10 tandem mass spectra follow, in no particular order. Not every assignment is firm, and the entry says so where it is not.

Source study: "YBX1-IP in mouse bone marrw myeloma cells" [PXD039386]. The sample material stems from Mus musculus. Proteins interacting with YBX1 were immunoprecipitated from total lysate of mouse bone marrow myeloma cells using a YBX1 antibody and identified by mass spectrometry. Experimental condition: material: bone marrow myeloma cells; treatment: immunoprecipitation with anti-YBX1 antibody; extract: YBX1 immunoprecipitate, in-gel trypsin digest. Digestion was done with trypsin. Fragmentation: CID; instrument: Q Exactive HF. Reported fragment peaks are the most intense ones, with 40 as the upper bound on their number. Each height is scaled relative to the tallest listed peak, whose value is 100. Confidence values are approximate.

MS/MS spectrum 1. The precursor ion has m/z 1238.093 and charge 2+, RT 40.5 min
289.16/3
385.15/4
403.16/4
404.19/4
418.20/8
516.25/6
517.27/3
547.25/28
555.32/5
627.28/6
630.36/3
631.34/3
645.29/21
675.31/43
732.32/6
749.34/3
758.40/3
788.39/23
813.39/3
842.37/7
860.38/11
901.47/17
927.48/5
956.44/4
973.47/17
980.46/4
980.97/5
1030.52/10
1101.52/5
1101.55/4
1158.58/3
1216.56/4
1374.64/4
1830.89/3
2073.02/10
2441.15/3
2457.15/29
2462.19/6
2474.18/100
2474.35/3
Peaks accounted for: 289.16 [y2], 418.20 [y3], 547.25 [y4], 675.31 [y5], 788.39 [y6], 901.47 [y7], 1030.52 [y8], 1158.58 [y9], 1374.64 [y11], 1830.89 [y15], 980.46 [y16++], 2073.02 [y17], 403.16 [b4], 516.25 [b5], 645.29 [b6], 732.32 [b7], 860.38 [b8], 973.47 [b9], 1101.52 [b10], 1216.56 [b11], 385.15 [b4-H2O], 627.28 [b6-H2O], 842.37 [b8-H2O], 956.44 [b9-NH3], 980.97 [y16++ isotope]
Candidates:
* DFS(-18.01)ALESQLQDTQELLQEENR (prob. 0.45)
* D(-18.01)FSALESQLQDTQELLQEENR (prob. 0.45)
Positional isomers that this scan does not fully resolve.

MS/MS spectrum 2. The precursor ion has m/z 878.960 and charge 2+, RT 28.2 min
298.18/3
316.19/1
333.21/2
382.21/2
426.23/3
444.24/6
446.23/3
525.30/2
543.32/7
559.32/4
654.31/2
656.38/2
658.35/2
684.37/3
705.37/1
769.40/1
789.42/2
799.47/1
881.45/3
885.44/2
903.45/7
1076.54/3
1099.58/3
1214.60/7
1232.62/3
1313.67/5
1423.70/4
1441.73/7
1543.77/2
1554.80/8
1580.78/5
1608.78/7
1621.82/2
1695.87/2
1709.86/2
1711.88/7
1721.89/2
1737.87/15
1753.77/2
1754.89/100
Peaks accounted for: 446.23 [y4], 559.32 [y5], 789.42 [y7], 903.45 [y8], 1099.58 [y10], 1214.60 [y11], 1313.67 [y12], 1441.73 [y13], 1554.80 [y14], 316.19 [b3], 444.24 [b4], 543.32 [b5], 658.35 [b6], 885.44 [y8-H2O], 1423.70 [y13-H2O], 769.40 [y14-NH3++], 298.18 [b3-H2O], 426.23 [b4-H2O], 525.30 [b5-H2O]
Candidates:
* TTLQVDT(-18.01)LNTELAAER (prob. 0.85)
Modified residues: dehydration on T7
Cleavages seen: 9 of 15

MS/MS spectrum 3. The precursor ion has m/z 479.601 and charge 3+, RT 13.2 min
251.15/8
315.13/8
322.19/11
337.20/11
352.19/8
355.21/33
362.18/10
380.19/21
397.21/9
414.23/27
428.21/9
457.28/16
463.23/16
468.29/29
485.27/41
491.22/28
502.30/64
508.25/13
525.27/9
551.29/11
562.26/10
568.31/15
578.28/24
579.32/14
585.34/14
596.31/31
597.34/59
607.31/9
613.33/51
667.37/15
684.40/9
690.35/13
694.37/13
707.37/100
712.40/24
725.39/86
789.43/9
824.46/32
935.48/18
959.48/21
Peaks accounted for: 355.21 [y3], 468.29 [y4], 597.34 [y5], 725.39 [y6], 824.46 [y7], 414.23 [b3], 485.27 [b4], 613.33 [b5], 712.40 [b6], 337.20 [y3-H2O], 579.32 [y5-H2O], 397.21 [b3-NH3], 596.31 [b5-NH3], 457.28 [a4], 585.34 [a5], 684.40 [a6], 315.13 [internal-DAQ], 322.19 [internal-LHA], 362.18 [internal-ELH-H2O], 380.19 [internal-ELH], 428.21 [internal-LDAQ], 508.25 [internal-QELH]
Candidates:
* (+57.02)-KLDAQVQELHAK (prob. 0.65)
* K(+57.02)LDAQVQELHAK (prob. 0.05)
Positional isomers that this scan does not fully resolve.

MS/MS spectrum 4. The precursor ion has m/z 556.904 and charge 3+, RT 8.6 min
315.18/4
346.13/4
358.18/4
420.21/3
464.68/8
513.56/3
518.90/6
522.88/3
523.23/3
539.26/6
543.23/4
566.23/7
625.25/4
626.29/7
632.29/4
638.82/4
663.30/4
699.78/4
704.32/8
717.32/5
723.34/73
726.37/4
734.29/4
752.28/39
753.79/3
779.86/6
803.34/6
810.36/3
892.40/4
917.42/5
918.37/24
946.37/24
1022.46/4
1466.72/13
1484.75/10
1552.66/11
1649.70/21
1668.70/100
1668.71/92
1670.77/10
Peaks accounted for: 539.26 [y5], 626.29 [y6], 723.34 [y7], 917.42 [y8], 752.28 [b6], 946.37 [b7], 464.68 [b7-H2O++], 918.37 [a7], 1668.70 [precursor]
Candidates:
* DRDYSDH(+57.02)PSGGSYR (prob. 0.40)

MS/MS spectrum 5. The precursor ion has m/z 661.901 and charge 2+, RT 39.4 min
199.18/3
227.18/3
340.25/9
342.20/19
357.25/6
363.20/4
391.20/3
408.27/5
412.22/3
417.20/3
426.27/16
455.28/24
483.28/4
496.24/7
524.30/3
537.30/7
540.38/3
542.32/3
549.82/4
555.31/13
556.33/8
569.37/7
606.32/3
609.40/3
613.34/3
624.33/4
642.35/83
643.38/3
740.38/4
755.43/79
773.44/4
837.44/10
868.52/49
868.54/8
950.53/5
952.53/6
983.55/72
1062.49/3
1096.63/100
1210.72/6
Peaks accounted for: 357.25 [y3], 426.27 [y4], 555.31 [y5], 642.35 [y6], 755.43 [y7], 868.52 [y8], 983.55 [y9], 1096.63 [y10], 340.25 [b3], 455.28 [b4], 408.27 [y4-H2O], 537.30 [y5-H2O], 624.33 [y6-H2O], 483.28 [y9-H2O++], 199.18 [a2], 342.20 [internal-ILD]
Candidates:
* IILDLISES(-18.01)PIK (prob. 0.90)
Modified residues: dehydration on S9
Cleavages seen: 8 of 11

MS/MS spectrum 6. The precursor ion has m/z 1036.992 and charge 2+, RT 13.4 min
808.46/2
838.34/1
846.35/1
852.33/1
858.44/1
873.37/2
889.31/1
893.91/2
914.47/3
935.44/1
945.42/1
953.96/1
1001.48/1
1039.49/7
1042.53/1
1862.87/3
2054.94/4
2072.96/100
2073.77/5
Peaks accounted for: 914.47 [y10], 1042.53 [y12], 1001.48 [y21++], 873.37 [b8], 2072.96 [precursor]
Candidates:
* APC(+57.02)VSE(+14.02)SQSAGAGPANAATQGK (prob. 0.35)

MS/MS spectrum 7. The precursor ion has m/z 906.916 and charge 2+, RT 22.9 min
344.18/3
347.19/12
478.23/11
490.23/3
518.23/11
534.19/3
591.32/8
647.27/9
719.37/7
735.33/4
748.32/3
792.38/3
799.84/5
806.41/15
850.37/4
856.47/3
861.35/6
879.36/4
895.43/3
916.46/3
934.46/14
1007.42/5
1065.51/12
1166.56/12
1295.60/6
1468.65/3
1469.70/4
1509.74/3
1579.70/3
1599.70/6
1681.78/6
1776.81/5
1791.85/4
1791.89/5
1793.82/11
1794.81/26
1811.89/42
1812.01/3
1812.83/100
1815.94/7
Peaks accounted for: no assignments
Candidates: not identified

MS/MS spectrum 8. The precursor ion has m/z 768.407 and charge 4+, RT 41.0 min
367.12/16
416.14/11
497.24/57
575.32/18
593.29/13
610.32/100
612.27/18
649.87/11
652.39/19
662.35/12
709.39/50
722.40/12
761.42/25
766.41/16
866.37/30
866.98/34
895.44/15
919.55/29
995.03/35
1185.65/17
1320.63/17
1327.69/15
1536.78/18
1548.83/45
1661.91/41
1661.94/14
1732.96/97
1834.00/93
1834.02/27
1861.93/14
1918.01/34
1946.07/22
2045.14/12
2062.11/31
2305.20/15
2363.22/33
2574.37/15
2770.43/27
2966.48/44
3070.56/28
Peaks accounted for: 652.39 [y5], 919.55 [y8], 1185.65 [y10], 649.87 [y11++], 1548.83 [y13], 1661.91 [y14], 1732.96 [y15], 866.98 [y15++], 1834.00 [y16], 2062.11 [y18], 2305.20 [y20], 2574.37 [y23], 497.24 [b4], 610.32 [b5], 709.39 [b6], 766.41 [b7], 722.40 [y12-H2O++], 367.12 [b3-NH3], 593.29 [b5-NH3], 1320.63 [b12-H2O]
Candidates:
* (+57.02)-NPDILVGENDLTALSYLHEPAVLHNLR (prob. 0.55)
* NPD(+57.02)ILVGENDLTALSYLHEPAVLHNLR (prob. 0.15)
Positional isomers that this scan does not fully resolve.

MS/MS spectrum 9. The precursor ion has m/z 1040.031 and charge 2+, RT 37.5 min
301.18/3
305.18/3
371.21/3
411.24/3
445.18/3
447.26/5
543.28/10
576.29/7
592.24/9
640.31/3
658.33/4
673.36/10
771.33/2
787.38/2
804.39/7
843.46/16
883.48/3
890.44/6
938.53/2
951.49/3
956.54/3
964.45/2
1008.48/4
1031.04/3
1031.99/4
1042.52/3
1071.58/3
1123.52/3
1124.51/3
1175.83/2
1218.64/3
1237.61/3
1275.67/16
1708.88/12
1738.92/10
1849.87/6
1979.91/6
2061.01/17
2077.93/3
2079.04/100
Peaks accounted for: no assignments
Candidates: no confident match

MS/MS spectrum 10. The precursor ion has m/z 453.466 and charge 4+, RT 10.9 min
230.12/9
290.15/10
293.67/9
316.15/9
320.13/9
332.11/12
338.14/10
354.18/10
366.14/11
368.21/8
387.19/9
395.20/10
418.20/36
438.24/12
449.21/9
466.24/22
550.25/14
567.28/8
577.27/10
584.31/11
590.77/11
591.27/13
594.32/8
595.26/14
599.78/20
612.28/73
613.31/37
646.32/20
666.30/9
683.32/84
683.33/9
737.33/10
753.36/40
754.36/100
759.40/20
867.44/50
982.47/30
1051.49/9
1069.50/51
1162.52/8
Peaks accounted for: 290.15 [y2], 418.20 [y3], 612.28 [y4], 683.32 [y5], 754.36 [y6], 867.44 [y7], 982.47 [y8], 1069.50 [y9], 599.78 [y10++], 449.21 [y11+++], 395.20 [b3], 466.24 [b4], 613.31 [b5], 595.26 [y4-NH3], 666.30 [y5-NH3], 737.33 [y6-NH3], 1051.49 [y9-H2O], 590.77 [y10-H2O++], 591.27 [b11-H2O++], 438.24 [a4], 316.15 [internal-SDL], 320.13 [internal-HEA-H2O], 338.14 [internal-HEA], 387.19 [internal-SDLA]
Candidates:
* KHEAFESDLAAH(+57.02)QDR (prob. 0.75)